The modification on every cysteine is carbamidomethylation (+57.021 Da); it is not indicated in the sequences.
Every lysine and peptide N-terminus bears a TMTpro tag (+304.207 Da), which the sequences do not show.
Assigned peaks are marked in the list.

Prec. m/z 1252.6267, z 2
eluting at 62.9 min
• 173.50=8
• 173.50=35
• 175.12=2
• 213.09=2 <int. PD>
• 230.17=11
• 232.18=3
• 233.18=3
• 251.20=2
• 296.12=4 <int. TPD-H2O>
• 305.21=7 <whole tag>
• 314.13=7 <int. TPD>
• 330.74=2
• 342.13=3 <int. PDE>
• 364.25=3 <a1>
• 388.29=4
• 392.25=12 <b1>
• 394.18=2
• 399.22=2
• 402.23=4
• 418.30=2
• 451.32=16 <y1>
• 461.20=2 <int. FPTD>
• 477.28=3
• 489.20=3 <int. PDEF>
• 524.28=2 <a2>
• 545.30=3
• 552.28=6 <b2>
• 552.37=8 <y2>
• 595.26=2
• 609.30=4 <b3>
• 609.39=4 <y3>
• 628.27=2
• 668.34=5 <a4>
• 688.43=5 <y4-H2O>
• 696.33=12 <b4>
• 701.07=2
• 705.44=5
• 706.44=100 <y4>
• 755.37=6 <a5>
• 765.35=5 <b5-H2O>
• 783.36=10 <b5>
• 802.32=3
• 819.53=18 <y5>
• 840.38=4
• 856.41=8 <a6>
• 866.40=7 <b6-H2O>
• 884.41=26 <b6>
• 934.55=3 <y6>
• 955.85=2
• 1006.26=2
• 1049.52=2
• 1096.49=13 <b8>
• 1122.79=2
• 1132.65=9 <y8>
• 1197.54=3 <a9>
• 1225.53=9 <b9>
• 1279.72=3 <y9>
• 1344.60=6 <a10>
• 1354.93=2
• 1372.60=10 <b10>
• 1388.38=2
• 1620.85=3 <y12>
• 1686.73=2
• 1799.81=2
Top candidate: SCGSSTPDEFPTDIPGTK
Estimated probability: 99%
Also possible: none found
PTMs: only the fixed ones
Elemental formula: C95[13C]14H172N22[15N]4O38S
Precursor error: -0.4 ppm
Protein: Eukaryotic translation initiation factor 2 subunit 3, X-linked (Eif2s3, P81795)
Taxon: Rattus norvegicus
Order not shown by the fragments: P7-D8, P11-T12

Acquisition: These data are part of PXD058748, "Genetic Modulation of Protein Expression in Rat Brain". Organism: Rattus norvegicus. Recorded for this sample: material: whole brain. Digestion enzyme: trypsin. Tandem mass spectra were obtained on Orbitrap Fusion by means of HCD fragmentation.